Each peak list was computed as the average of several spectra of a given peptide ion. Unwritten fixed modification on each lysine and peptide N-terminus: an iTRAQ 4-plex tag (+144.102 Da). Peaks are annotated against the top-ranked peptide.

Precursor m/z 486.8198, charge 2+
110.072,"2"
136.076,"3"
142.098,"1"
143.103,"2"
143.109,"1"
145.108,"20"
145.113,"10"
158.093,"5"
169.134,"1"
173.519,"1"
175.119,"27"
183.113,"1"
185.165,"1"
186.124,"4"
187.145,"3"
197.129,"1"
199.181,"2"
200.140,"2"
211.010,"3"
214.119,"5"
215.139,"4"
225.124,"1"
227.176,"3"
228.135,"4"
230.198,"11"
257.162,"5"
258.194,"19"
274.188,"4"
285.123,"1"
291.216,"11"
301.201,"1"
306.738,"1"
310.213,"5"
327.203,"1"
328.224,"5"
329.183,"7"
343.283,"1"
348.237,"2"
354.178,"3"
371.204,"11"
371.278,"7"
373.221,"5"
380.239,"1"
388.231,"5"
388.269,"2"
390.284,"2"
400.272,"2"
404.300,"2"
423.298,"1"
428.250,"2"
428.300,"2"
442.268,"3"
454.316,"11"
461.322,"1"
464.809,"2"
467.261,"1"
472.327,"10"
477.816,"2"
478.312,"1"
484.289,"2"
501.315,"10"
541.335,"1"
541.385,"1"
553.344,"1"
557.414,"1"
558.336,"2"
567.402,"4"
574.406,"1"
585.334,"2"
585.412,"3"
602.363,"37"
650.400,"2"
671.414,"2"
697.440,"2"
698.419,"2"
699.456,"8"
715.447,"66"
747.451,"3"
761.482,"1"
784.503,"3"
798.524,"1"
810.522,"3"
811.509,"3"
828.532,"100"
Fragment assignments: 145.11 is cleaved tag, 158.09 is y(1)-NH3, 175.12 is y(1), 186.12 is internal NV-CO, 187.15 is internal IT-CO, 197.13 is internal IT-H2O, 200.14 is internal IN-CO, 214.12 is internal NV, 215.14 is internal IT, 228.14 is internal IN, 230.20 is a(1), 257.16 is y(2)-NH3, 258.19 is b(1), 274.19 is y(2), 310.21 is internal ITI-H2O, 327.20 is internal INV, 328.22 is internal ITI, 329.18 is internal TIN, 343.28 is a(2), 371.20 is y(3)-NH3, 371.28 is b(2), 388.23 is y(3), 428.25 is internal TINV, 442.27 is internal ITIN, 454.32 is b(3)-H2O, 472.33 is b(3), 477.82 is precursor-H2O++, 478.31 is precursor-NH3++, 484.29 is y(4)-NH3, 501.32 is y(4), 557.41 is a(4), 567.40 is b(4)-H2O, 585.33 is y(5)-NH3, 585.41 is b(4), 602.36 is y(5), 697.44 is y(6)-H2O, 698.42 is y(6)-NH3, 699.46 is b(5), 715.45 is y(6), 798.52 is b(6)
Top hit: LITINVR
Estimated confidence: 0.99
Runners-up: none
Formula: C41[13C]3H81N12[15N]O11; Theoretical neutral mass: 971.6250 Da; Stretches of unproven order: none

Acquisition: The sample was taken from Plasmodium falciparum. Precursors were fragmented using HCD.